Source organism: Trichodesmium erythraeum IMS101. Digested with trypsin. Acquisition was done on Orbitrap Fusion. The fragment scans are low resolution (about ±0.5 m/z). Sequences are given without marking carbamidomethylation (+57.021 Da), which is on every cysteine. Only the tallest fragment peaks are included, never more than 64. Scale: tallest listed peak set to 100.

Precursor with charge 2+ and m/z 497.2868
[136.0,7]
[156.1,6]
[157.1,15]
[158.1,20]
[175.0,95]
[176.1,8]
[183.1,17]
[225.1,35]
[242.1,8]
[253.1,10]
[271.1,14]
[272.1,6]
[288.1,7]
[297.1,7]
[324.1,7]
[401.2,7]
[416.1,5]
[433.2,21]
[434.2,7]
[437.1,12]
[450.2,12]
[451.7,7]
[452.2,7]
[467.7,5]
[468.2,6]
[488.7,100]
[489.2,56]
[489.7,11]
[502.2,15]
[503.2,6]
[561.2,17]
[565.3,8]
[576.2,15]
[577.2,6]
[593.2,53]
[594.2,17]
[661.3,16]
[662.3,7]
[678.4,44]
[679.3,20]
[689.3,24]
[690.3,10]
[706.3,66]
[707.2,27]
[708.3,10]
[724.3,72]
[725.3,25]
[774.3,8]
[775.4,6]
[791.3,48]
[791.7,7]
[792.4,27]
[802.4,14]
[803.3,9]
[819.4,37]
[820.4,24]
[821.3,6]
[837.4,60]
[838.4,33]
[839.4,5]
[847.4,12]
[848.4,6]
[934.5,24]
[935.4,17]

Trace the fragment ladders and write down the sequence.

From precursor m/z 497.2868 and charge 2+, the neutral mass comes to 992.559 Da.

With water plus a proton (19.018) as the starting point, the y ladder from the C-terminus reads:
y1 175.0: +156.0 = R
y2 288.1: +113.1 = L/I
y3 401.2: +113.1 = L/I
y4 561.2: +160.0 = C(+57.02)
y5 724.3: +163.1 = Y
y6 837.4: +113.1 = L/I
MH+ minus the last y ion: 156.2 = R

b ions: N-terminus first, starting mass one proton (1.007):
b? 433.2: +432.2 = residues not identified by this step
b? 593.2: +160.0 = C(+57.02)
b? 706.3: +113.1 = L/I
b? 819.4: +113.1 = L/I
Last b ion to whole peptide (MH+, less water): 156.2 = R

Assigned peptide RIYCLLR, theoretical mass 992.559 Da. These steps cannot tell L from I.

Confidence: 99%
What each peak is:
175.0 y1
288.1 y2
401.2 y3
561.2 y4
724.3 y5
837.4 y6
433.2 b3
593.2 b4
297.1 b4(2+)
706.3 b5
819.4 b6
157.1 y1-H2O
158.1 y1-NH3
271.1 y2-NH3
253.1 b2-NH3
416.1 b3-NH3
576.2 b4-NH3
689.3 b5-NH3
802.4 b6-NH3
242.1 a2
565.3 a4
488.7 precursor-H2O(2+)
489.2 precursor-NH3(2+)
136.0 imm Y
434.2 b3+i
577.2 b4-NH3+i
594.2 b4+i
690.3 b5-NH3+i
725.3 y5+i
803.3 b6-NH3+i
838.4 y6+i